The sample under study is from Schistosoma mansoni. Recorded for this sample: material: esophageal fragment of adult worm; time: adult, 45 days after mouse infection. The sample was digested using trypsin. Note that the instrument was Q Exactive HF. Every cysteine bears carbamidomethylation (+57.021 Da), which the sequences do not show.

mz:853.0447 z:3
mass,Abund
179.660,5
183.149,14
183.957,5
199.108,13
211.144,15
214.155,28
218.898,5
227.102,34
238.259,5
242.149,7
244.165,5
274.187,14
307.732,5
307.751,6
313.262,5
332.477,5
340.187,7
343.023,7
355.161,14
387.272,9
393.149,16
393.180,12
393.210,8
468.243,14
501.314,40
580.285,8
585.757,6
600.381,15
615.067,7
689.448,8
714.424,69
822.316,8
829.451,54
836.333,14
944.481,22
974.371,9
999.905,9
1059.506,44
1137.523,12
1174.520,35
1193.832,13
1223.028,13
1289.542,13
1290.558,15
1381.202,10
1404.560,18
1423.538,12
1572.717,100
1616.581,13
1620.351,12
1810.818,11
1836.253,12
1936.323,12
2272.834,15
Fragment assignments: y2+ +VR (274.187); y3+ +I (387.272); y4+ +N (501.314); y5+ +V (600.381); y6+ +N (714.424); y7+ +D (829.451); y8+ +D (944.481); y9+ +D (1059.506); y10+ +D (1174.520); y11+ +D (1289.542); b2+ +LP (211.144); b3+ +E (340.187); b4+ +Q (468.243); a2+ (183.149); internal PE-CO (199.108); internal QI-CO (214.155); internal PE (227.102); internal QI (242.149); internal PEQ (355.161)
Call: LPEQIERGDDDDDDDDNVNIVR (99%)
Molecular formula: C102H161N31O46 | Mass error: -3.5 ppm | Explained intensity: 52% | Protein: Transporter (A0A3Q0KM03) | Residues: 740-761 | Residues the ladder does not order: L1-P2, I5-D11, V21-R22